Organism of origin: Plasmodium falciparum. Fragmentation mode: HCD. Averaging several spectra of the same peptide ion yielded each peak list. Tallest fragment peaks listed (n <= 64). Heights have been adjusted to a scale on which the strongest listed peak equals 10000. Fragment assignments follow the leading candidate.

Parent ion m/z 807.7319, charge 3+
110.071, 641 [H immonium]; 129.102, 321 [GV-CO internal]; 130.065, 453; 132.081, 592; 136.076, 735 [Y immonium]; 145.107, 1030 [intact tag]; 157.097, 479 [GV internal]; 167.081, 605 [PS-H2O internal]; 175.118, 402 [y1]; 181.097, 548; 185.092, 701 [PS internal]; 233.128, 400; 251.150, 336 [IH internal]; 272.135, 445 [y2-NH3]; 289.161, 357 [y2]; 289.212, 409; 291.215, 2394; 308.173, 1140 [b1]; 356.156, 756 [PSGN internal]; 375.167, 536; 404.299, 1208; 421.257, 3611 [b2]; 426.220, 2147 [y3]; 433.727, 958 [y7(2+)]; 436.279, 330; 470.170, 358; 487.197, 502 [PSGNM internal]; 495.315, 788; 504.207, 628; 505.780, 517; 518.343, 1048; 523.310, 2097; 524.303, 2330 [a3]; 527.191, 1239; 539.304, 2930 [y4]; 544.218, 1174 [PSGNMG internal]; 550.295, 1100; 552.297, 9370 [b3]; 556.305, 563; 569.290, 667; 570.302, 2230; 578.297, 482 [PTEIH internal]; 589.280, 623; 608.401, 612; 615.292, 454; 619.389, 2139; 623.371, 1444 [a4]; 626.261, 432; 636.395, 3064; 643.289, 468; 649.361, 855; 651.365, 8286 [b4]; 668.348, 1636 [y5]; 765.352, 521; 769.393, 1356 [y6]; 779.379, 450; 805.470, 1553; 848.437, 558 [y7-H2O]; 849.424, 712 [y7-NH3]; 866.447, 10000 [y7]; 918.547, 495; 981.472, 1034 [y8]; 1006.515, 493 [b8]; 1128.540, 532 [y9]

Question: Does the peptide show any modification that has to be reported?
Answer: Yes, list an iTRAQ 4-plex tag on the N-terminus.

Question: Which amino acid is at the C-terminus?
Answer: Arginine, i.e. R.

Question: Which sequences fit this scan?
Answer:
1. [iTRAQ4plex]-YIMVPSGNMGVFDPTEIHNR (prob. 0.99)

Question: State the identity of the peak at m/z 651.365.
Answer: The ion b4 gives the peak at m/z 651.365; it corresponds to the first 4 residues (YIMV), charge 1+.